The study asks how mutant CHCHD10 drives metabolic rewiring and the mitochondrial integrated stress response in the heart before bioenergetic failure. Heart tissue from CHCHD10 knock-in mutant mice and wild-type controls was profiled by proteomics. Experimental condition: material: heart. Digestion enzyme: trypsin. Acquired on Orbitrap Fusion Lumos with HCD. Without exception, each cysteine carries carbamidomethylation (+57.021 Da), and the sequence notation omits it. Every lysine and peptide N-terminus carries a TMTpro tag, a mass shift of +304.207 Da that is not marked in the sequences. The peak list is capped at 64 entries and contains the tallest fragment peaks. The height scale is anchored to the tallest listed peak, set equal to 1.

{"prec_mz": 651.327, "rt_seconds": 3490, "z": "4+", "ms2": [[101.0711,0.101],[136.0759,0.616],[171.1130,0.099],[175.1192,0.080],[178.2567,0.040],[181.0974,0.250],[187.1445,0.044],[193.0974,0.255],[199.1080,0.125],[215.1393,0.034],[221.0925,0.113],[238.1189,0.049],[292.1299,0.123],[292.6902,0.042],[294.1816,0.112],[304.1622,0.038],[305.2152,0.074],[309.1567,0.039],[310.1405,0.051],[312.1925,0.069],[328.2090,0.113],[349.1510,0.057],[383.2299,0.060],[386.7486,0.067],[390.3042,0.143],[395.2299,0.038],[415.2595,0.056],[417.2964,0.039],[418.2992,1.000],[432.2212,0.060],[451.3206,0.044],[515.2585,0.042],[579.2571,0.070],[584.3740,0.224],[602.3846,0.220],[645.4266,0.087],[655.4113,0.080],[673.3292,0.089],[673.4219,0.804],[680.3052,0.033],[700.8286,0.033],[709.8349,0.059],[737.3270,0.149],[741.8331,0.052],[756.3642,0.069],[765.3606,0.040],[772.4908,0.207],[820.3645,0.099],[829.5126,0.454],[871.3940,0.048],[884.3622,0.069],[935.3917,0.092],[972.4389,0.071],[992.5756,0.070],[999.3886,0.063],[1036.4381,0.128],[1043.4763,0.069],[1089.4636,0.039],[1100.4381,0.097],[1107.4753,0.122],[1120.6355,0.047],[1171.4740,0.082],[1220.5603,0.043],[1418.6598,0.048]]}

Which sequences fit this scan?
1. IPSAVGYQPTLATDM(ox)GTM(ox)QER (firm)

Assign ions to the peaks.
175.1192  y1
304.1622  y2
432.2212  y3
579.2571  y4
680.3052  y5
737.3270  y6
884.3622  y7
999.3886  y8
1100.4381  y9
1171.4740  y10
741.8331  y13^2+
418.2992  b1
602.3846  b3
673.4219  b4
772.4908  b5
829.5126  b6
992.5756  b7
1120.6355  b8
515.2585  y4-64
673.3292  y6-64
820.3645  y7-64
935.3917  y8-64
1036.4381  y9-64
1107.4753  y10-64
1220.5603  y11-64
1418.6598  y13-64
709.8349  y13-64^2+
584.3740  b3-18
655.4113  b4-18
390.3042  a1
645.4266  a4
171.1130  int(AV)
181.0974  int(PT-18)
187.1445  int(TL-28)
193.0974  int(GY-28)
199.1080  int(PT)
215.1393  int(TL)
221.0925  int(GY)
292.1299  int(YQ)
294.1816  int(PTL-18)
312.1925  int(PTL)
349.1510  int(GYQ)
383.2299  int(PTLA)
101.0711  imm Q
136.0759  imm Y
305.2152  whole tag